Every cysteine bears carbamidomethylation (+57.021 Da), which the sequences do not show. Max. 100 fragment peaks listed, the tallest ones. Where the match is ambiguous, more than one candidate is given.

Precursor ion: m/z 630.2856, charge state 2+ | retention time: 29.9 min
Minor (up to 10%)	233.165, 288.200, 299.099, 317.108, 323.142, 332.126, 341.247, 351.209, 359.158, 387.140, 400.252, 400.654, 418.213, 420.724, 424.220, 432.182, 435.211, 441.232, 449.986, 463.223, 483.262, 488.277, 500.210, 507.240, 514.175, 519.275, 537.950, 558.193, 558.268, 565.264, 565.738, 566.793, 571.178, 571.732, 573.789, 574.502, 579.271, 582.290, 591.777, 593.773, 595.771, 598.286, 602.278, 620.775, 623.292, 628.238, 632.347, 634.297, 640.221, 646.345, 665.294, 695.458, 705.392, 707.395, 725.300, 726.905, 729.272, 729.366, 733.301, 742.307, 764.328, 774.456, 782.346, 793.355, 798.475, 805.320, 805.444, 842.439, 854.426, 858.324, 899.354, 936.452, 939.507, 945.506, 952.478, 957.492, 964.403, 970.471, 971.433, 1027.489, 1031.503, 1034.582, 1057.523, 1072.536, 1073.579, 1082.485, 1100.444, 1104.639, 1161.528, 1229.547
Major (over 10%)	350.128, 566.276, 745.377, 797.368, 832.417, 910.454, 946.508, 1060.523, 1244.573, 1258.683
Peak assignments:
519.275  y5+
634.297  y6+
797.368  y7+
910.454  y8+
1057.523  y9+
350.128  b3+
463.223  b4+
332.126  b3-H2O+
424.220  int(FIY)
Peptide: SDFIYDGDVTK (0.90)
Calculated monoisotopic mass: 1258.5717 Da; Precursor mass error: -12.0 ppm; Explained intensity: 28%; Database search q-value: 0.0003; From protein: Starch-binding associating with outer membrane (SAMN05444388_109153, A0A1M5S7F2); Location: 208-218; Organism: Flavobacterium johnsoniae; Neutral mass: 1258.557 Da; Order not shown by the fragments: S1-D2, G7-K11

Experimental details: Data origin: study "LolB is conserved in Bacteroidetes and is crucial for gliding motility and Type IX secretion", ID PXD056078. The sample was obtained from Flavobacterium johnsoniae. Cleavage enzyme: trypsin. Spectra were acquired on timsTOF Pro.